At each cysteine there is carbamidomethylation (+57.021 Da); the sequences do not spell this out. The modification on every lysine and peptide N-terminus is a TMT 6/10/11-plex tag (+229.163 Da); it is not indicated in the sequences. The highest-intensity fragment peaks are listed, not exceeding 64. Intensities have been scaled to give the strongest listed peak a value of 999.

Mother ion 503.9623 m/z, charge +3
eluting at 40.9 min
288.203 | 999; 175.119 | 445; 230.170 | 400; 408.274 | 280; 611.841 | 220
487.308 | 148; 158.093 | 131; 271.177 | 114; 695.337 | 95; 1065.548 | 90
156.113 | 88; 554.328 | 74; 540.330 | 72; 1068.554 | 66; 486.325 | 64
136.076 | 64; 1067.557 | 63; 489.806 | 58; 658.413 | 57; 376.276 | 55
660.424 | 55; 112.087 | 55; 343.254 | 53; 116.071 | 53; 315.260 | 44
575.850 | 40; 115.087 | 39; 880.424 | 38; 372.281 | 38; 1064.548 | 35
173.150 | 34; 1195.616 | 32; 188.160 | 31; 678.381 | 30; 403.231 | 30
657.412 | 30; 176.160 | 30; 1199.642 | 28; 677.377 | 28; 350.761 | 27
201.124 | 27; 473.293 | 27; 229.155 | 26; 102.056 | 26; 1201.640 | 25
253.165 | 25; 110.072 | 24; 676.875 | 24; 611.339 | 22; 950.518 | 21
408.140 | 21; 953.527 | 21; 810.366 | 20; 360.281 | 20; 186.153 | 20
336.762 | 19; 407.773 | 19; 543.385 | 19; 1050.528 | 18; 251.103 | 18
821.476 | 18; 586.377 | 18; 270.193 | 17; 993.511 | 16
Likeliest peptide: LKDYEDLR, probability 0.99
Modifications: only the fixed ones; Elemental formula: C62[13C]8H114N14[15N]2O20; Precursor mass error: +3.1 ppm; Cleavages seen: 7 of 7; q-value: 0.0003; From protein: Laminin subunit gamma-1 (Lamc1, P02468); Protein positions: 1302-1309; Precursor neutral mass: 1508.865 Da; Order not fixed by the main ion series: none
Identified fragments:
* 175.12 = y1
* 288.20 = y2
* 403.23 = y3
* 695.34 = y5
* 810.37 = y6
* 343.25 = b1
* 350.76 = b2++
* 408.27 = b3++
* 489.81 = b4++
* 554.33 = b5++
* 611.84 = b6++
* 158.09 = y1-NH3
* 270.19 = y2-H2O
* 271.18 = y2-NH3
* 315.26 = a1
* 408.14 = int DYE
* 473.29 = int KD
* 102.06 = imm(E)
* 112.09 = imm(R-NH3)
* 136.08 = imm(Y)
* 230.17 = cleaved tag

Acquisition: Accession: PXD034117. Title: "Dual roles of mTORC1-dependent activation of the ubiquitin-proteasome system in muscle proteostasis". The biological source of the sample is Mus musculus. Sample conditions: material: skeletal muscle. Cleavage enzyme: trypsin. The measurements were made on Q Exactive HF.